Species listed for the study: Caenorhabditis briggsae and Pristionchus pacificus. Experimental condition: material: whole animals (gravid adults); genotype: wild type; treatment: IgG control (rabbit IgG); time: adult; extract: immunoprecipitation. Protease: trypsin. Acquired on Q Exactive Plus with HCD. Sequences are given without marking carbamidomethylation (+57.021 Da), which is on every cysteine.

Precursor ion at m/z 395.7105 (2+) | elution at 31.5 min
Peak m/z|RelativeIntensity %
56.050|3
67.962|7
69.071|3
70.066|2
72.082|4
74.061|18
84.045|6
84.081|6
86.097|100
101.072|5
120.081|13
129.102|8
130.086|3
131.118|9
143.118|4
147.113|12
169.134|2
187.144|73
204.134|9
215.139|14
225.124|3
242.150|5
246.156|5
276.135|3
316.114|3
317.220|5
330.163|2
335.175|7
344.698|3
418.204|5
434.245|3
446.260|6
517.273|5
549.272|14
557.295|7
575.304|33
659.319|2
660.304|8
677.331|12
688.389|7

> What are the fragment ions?
y1 +K at 147.113 | y2 +G at 204.134 | y3 +M at 335.175 | y4 +V at 434.245 | y5 +D at 549.272 | y6 +Q at 677.331 | b2 +IQ at 242.150 | y1-H2O at 129.102 | y1-NH3 at 130.086 | y6-H2O at 659.319 | y6-NH3 at 660.304 | y6-H2O++ at 330.163 | b2-NH3 at 225.124 | imm. V at 72.082 | imm. Q-NH3 at 84.045 | imm. K-NH3 at 84.081 | imm. L/I at 86.097 | imm. Q at 101.072

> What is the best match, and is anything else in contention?
IQDVMGK
Match probability: 99%

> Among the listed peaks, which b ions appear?
b2.

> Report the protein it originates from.
Vab-10 (WBGene00097822, A0A2A6BT21, Pristionchus pacificus), residues 1452 to 1458.